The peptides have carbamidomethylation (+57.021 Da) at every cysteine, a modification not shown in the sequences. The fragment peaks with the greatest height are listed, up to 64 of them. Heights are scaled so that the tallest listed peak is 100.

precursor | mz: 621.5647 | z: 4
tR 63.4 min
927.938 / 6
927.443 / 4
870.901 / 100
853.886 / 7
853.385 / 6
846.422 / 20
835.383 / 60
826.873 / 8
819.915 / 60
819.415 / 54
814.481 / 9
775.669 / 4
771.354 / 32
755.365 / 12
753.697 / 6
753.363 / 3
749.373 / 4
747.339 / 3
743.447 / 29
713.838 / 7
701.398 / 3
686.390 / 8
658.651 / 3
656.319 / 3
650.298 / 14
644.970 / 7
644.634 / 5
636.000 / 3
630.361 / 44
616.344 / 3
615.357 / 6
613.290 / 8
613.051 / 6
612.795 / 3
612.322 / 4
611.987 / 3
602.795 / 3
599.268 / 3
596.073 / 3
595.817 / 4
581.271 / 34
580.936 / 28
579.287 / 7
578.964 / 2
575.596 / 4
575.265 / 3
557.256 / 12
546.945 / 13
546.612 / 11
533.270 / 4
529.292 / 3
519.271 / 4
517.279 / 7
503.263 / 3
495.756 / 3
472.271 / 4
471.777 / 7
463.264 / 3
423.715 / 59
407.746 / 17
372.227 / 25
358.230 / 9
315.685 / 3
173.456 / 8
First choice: KPYQLIAQDN(-nh3)EPEKPVADSETK
Certainty: likely, 70%
Measured neutral mass: 2482.230 Da
Peak identities: b5^2+ (315.685), b6^2+ (372.227), b7^2+ (407.746), y8^2+ (423.715), b8-NH3^2+ (463.264), b8^2+ (471.777), b4 (517.279), b9^2+ (529.292), b14^3+ (546.612), b14^3+ 13C (546.945), y15^3+ (557.256), b15^3+ (578.964), y16^3+ (580.936), y16^3+ 13C (581.271), int PVADSE (599.268), b16^3+ (611.987), b16^3+ 13C (612.322), b5 (630.361), y6 (650.298), y18^3+ (656.319), int PYQLIA (686.390), y13^2+ (713.838), b6 (743.447), y7 (749.373), y20^3+ (753.363), y20^3+ 13C (753.697), b13^2+ (755.365), y14^2+ (771.354), b7 (814.481), b14^2+ (819.415), b14^2+ 13C (819.915), y15-NH3^2+ (826.873), y15^2+ (835.383), y8 (846.422), y16^2+ (870.901), y17^2+ (927.443), y17^2+ 13C (927.938)

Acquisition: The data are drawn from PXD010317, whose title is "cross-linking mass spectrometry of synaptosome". Organism of origin: Mus musculus. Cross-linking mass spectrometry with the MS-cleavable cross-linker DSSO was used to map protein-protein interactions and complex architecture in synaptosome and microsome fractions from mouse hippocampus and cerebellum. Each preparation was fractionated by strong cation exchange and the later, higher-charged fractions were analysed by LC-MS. The peptides result from digestion with trypsin. Mass spectrometer: LTQ Orbitrap Elite. Fragmentation method: CID.